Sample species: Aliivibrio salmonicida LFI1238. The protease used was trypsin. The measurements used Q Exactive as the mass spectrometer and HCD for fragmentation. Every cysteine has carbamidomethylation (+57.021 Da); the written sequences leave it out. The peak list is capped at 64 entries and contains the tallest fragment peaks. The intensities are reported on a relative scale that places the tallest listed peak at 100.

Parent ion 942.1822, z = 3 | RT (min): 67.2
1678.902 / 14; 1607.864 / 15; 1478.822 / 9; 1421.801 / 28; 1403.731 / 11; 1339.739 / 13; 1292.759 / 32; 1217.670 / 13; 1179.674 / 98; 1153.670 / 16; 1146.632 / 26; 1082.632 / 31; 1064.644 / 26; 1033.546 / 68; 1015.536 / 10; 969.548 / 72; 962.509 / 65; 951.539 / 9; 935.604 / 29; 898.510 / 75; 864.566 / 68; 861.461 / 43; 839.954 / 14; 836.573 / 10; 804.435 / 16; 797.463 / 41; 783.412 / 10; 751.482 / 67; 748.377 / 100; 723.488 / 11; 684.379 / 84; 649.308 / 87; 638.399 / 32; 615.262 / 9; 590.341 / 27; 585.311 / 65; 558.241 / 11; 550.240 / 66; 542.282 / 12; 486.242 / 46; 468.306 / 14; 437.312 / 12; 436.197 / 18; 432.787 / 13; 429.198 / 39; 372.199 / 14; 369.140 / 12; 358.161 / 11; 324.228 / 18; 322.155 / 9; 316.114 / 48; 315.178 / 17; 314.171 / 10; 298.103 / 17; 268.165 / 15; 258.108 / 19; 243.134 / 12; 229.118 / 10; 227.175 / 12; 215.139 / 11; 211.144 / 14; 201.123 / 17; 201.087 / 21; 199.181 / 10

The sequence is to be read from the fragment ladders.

Taking the precursor at m/z 942.1822 with its charge of 3+, we get a neutral mass of 2823.525 Da.

The y ladder begins at 19.018 (water plus a proton) and is read from the C-terminus:
y2 322.155: +303.137 = maybe M(+15.99) + R; order not shown
y3 436.197: +114.042 = N
y4 550.240: +114.043 = N
y5 649.308: +99.068 = V
y6 748.377: +99.069 = V
y7 861.461: +113.084 = L/I
y8 962.509: +101.048 = T
y9 1033.546: +71.037 = A
y10 1146.632: +113.086 = L/I
y11 1217.670: +71.038 = A
y(n) 1403.731: +186.061 = maybe W, or A + D, or E + G; order not shown
MH+ exceeds the last y ion by 1420.80, corresponding to a stretch that the mass alone does not identify

b ladder from the N-terminus, baseline proton = 1.007:
b(n) 315.178: +314.171 = maybe K + W; order not shown
b(n) 638.399: +323.221 = a stretch that the mass alone does not identify
b(n) 751.482: +113.083 = L/I
b(n) 864.566: +113.084 = L/I
b(n) 935.604: +71.038 = A
b(n) 1064.644: +129.040 = E
b(n) 1179.674: +115.030 = D
b(n) 1292.759: +113.085 = L/I
b(n) 1421.801: +129.042 = E
b(n) 1478.822: +57.021 = G
b(n) 1607.864: +129.042 = E
b(n) 1678.902: +71.038 = A

Putting the steps together: {314.171}{323.221}LLAEDLEGEALATLVVNN{303.137}. This is not a full sequence. L stands for leucine or isoleucine, which have the same mass.

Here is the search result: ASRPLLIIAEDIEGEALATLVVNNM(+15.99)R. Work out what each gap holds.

ASR weighs 314.170, for the gap of 314.171.
PLL weighs 323.221, for the gap of 323.221.
M(+15.99)R weighs 303.137, for the gap of 303.137.
Calculated mass 2823.516 Da; observed 2823.525 Da.

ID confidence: very strong, 99%
Ion assignments: y6 748.377; b11 1179.674; y5 649.308; y6-64 684.379; y8-64 898.510; y9-64 969.548; y9 1033.546; b8 864.566; b7 751.482; y4 550.240; y8 962.509; y5-64 585.311; internal AED 316.114; y4-64 486.242; y7 861.461; y7-64 797.463; internal IAED 429.198; b6 638.399; b12 1292.759; y10-64 1082.632; b9 935.604; b13 1421.801; b11^2 590.341; b10 1064.644; y10 1146.632; internal AE 201.087; internal GEA 258.108; y3 436.197; internal PLL 324.228; internal DI-28 201.123; b3 315.178; internal AED-18 298.103; b15^2 804.435; y11-64 1153.670; b15 1607.864; b16^2 839.954; internal PL 211.144; y3-64 372.199; b16 1678.902; b9^2 468.306; y13-64 1339.739; y11 1217.670; b8^2 432.787; internal IE 243.134; internal LL 227.175; internal PLLI 437.312; internal TL 215.139; internal EDI 358.161; a7 723.488; y13 1403.731; internal IAE 314.171; internal LL-28 199.181; internal DI 229.118; y9-18 1015.536; a8 836.573; y2 322.155; b14 1478.822